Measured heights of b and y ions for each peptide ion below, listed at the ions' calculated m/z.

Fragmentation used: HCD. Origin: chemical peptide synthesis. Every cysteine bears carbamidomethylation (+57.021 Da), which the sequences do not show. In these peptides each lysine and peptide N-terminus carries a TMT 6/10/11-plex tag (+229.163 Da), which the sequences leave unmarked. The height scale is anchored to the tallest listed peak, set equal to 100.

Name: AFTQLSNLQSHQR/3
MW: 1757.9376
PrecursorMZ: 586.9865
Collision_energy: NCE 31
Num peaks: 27
175.1190 17 y1
220.6219 2 y3++
264.1379 5 y4++
301.2073 5 b1
303.1775 14 y2
328.1672 2 y5++
384.7092 8 y6++
440.2365 13 y3
441.7307 5 y7++
448.2757 15 b2
485.2467 11 y8++
527.2685 52 y4
541.7887 7 y9++
549.3234 28 b3
655.3270 55 y5
656.3419 14 y11++
677.3820 100 b4
728.8909 3 b11++
768.4111 24 y6
790.4661 22 b5
792.9202 5 b12++
877.4981 15 b6
882.4540 31 y7
969.4861 38 y8
991.5410 21 b7
1082.5702 11 y9
1104.6251 4 b8

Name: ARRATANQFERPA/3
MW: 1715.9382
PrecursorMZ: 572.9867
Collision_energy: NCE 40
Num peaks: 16
187.1077 100 y2
301.2073 8 b1
307.2084 8 b3++
343.2088 29 y3
428.7693 13 b6++
472.2514 10 y4
485.7908 23 b7++
549.8201 23 b8++
619.3198 25 y5
623.3543 14 b9++
687.8756 70 b10++
708.8763 7 y12++
747.3784 12 y6
861.4213 12 y7
1033.5061 12 y9
1104.5432 14 y10

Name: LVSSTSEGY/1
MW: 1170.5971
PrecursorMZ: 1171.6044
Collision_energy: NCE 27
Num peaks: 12
343.2543 36 b1
442.3227 66 b2
455.1772 1 y4
529.3547 36 b3
556.2249 1 y5
616.3867 32 b4
717.4344 43 b5
730.2890 2 y7
804.4664 39 b6
829.3574 6 y8
933.5090 100 b7
990.5305 43 b8

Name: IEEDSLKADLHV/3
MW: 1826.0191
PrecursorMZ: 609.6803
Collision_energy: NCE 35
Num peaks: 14
255.1452 22 y2
343.2543 4 b1
368.2292 7 y3
472.2969 3 b2
554.2933 1 y5
556.3373 3 y8++
601.3395 3 b3
637.3738 9 b7++
672.8924 4 b8++
716.3664 10 b4
730.4059 100 b9++
786.9479 29 b10++
803.3984 5 b5
916.4825 2 b6

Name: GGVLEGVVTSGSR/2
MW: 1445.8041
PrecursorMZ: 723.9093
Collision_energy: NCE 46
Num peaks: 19
175.1190 72 y1
262.1510 7 y2
287.1917 22 b1
319.1725 12 y3
344.2131 57 b2
406.2045 14 y4
443.2816 78 b3
507.2521 12 y5
556.3656 48 b4
606.3206 7 y6
685.4082 37 b5
705.3890 3 y7
742.4297 100 b6
762.4105 32 y8
841.4981 26 b7
891.4531 7 y9
940.5665 4 b8
1004.5371 8 y10
1160.6270 2 y12